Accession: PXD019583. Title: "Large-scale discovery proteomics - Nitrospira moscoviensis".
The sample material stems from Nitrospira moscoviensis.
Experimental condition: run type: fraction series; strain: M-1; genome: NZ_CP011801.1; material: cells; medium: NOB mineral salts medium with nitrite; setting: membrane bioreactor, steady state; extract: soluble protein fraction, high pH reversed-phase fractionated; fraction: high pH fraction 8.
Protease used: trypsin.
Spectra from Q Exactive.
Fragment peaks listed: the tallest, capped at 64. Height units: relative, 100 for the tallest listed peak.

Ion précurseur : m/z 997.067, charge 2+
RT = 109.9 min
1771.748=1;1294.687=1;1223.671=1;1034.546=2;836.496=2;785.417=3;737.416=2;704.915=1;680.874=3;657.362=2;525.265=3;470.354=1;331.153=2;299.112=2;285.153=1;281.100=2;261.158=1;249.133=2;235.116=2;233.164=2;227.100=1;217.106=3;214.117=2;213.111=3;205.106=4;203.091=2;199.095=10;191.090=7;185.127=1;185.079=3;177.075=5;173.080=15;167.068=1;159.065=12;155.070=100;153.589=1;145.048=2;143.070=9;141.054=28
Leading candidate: LFPEGLQPIIDALNVALVA (prob. 90%)
Mods: none
Formula: C94H153N21O26
Calculated mass: 1992.1296 Da
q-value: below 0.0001
Protein match: Type III restriction protein res subunit (NITMOv2_1883, A0A0K2GBH7)
Protein positions: 926-944
Protein's organism: Nitrospira moscoviensis
Assigned peaks: 233.164 = a(2), 261.158 = b(2), 657.362 = b(6), 785.417 = b(7), 1223.671 = b(11), 1294.687 = b(12)